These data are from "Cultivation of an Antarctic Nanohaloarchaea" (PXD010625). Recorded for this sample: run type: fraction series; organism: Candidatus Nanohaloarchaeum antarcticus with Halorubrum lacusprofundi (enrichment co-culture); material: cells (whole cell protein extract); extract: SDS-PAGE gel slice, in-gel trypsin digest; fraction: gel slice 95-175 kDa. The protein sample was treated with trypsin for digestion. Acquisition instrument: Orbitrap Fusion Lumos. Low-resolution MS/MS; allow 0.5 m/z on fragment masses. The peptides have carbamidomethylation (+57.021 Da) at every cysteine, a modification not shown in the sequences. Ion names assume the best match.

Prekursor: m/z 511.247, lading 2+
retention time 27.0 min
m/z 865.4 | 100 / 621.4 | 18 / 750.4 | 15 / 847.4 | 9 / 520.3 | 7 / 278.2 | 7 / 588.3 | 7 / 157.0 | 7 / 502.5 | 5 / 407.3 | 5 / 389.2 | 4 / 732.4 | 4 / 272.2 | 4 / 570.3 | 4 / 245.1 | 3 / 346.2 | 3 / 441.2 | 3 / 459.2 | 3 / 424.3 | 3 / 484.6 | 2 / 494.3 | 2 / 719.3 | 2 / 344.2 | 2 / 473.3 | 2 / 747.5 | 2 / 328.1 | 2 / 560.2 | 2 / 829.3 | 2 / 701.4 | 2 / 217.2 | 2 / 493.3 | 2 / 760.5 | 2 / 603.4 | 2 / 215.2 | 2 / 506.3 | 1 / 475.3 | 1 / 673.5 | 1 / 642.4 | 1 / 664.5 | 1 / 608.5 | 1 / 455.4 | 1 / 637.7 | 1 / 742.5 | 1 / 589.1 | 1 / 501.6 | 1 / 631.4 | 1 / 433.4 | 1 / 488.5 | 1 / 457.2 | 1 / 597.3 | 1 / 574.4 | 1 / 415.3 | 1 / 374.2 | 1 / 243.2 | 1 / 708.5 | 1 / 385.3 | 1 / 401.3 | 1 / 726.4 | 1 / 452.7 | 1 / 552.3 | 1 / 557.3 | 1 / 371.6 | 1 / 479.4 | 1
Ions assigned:
- y2 +MK, 278.2
- y3 +E, 407.3
- y4 +L, 520.3
- y5 +T, 621.4
- y6 +E, 750.4
- y7 +D, 865.4
- b2 +GV, 157.0
- b3 +D, 272.2
- y3-H2O, 389.2
- y6-H2O, 732.4
- y7-H2O++, 424.3
- y7-H2O or a8, 847.4
Top hit: GVDETLEMK 99%
Formula: C42H72N10O17S; Matched intensity: 67%; Backbone bonds with an ion: 6 of 8; Neutral mass: 1020.479 Da; Order not fixed by the main ion series: G1-V2, M8-K9